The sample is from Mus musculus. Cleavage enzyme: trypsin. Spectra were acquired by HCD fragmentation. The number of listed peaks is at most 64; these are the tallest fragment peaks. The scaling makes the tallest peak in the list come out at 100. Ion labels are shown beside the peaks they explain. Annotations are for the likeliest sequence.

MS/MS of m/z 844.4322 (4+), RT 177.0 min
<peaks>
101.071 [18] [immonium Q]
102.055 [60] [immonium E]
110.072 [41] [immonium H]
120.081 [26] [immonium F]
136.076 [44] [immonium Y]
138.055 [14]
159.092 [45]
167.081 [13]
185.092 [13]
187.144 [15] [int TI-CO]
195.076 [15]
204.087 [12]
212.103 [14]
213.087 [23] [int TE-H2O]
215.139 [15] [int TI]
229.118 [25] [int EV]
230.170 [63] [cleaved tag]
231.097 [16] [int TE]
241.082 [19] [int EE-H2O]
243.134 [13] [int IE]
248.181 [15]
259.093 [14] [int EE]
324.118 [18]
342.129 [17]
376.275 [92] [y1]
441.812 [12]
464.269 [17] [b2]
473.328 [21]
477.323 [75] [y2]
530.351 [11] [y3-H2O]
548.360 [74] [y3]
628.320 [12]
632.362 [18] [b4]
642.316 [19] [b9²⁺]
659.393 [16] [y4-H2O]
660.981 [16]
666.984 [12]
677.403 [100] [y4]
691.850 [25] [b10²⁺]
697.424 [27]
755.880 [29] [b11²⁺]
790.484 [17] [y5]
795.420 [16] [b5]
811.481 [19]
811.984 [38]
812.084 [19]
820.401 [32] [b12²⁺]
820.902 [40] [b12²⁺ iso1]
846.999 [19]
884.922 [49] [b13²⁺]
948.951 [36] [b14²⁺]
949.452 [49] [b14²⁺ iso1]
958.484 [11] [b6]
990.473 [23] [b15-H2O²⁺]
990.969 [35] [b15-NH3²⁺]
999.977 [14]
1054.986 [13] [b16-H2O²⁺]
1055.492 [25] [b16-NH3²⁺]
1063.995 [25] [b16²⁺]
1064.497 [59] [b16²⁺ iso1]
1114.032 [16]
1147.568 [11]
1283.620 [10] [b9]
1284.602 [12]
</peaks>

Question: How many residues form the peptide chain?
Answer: Residue count: 25.

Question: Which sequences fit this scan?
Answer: {"[TMT6plex]-SFPAYYTSHVQEEQTEVEETIEATK[TMT6plex]": "99%"}

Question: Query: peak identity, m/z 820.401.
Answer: m/z: 820.401 | Ion: b12²⁺ | Description: the first 12 residues (SFPAYYTSHVQE), charge 2+

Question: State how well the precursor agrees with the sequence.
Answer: Against the calculated m/z of 844.4225, the error is +11.5 ppm.